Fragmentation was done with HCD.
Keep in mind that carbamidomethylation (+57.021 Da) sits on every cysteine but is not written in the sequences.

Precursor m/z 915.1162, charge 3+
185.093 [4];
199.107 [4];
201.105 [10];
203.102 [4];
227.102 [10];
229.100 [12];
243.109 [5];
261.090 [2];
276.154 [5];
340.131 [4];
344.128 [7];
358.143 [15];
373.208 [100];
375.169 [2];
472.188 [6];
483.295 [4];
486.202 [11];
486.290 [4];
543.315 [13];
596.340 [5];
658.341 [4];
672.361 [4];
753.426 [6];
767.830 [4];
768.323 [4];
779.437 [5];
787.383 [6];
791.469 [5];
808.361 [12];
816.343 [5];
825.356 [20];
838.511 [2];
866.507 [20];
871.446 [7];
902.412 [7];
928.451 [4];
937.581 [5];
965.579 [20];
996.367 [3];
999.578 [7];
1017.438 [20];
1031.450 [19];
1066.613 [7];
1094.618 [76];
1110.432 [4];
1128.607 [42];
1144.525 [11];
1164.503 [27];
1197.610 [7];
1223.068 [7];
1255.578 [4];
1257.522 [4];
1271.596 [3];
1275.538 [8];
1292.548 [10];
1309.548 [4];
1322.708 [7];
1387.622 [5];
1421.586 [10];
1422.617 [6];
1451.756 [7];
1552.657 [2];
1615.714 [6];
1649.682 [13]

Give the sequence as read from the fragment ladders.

A neutral mass of 2742.327 Da follows from the precursor at m/z 915.1162 with charge 3+.

y ladder as read from the C-terminus, with water plus a proton (19.018) as the base:
y2 276.154: +257.136 = maybe A + W, or E + K, or R + T; order not shown
y3 373.208: +97.054 = P
y4 486.290: +113.082 = L/I
y5 543.315: +57.025 = G
y6 658.341: +115.026 = D
y7 787.383: +129.042 = E
y8 902.412: +115.029 = D
y9 1017.438: +115.026 = D
y10 1164.503: +147.065 = F
y11 1292.548: +128.045 = Q
y 1649.682: +357.134 = a gap, not read here
Remaining mass between the last y ion and MH+: 1093.65 = a gap, not read here

The b-ion series, read from the N-terminus, with a start of 1.007 (one proton):
b2 203.102: +202.095 = maybe A + M, or T + T; order not shown
b 753.426: +550.324 = a gap, not read here
b 866.507: +113.081 = L/I
b 965.579: +99.072 = V
b 1094.618: +129.039 = E
b 1322.708: +228.090 = maybe M + P, or N + N; order not shown
b 1451.756: +129.048 = E

Result: [202.095 Da][550.324 Da]LVE[228.090 Da]EQFDDEDGLP[257.136 Da], incomplete where a mass is shown. Any L could be I.

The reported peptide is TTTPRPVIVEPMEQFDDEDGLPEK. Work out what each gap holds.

202.095 Da is TT, whose residues add up to 202.095.
550.324 Da is TPRPV, whose residues add up to 550.323.
228.090 Da is PM, whose residues add up to 228.093.
257.136 Da is EK, whose residues add up to 257.138.
The peptide's calculated mass is 2742.306 Da.

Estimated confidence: firm
Peaks accounted for:
- b2-H2O+, 185.09
- int TP, 199.11
- int PM-CO, 201.11
- b2+, 203.10
- int EP, 227.10
- int PM, 229.10
- int ME, 261.09
- y2+, 276.15
- int EPM-H2O, 340.13
- int EPM, 358.14
- y3+, 373.21
- b9++, 483.30
- int PMEQ, 486.20
- y4+, 486.29
- y5+, 543.32
- b11++, 596.34
- y6+, 658.34
- b7+, 753.43
- y13-H2O++, 767.83
- y13-NH3++, 768.32
- y7+, 787.38
- y14-H2O++, 816.34
- y14++, 825.36
- a8+, 838.51
- b8+, 866.51
- y8+, 902.41
- a9+, 937.58
- b9+, 965.58
- y9+, 1017.44
- b10+, 1094.62
- y10+, 1164.50
- y11-NH3+, 1275.54
- y11+, 1292.55
- b12+, 1322.71
- b13+, 1451.76
- y13+, 1552.66
- y14+, 1649.68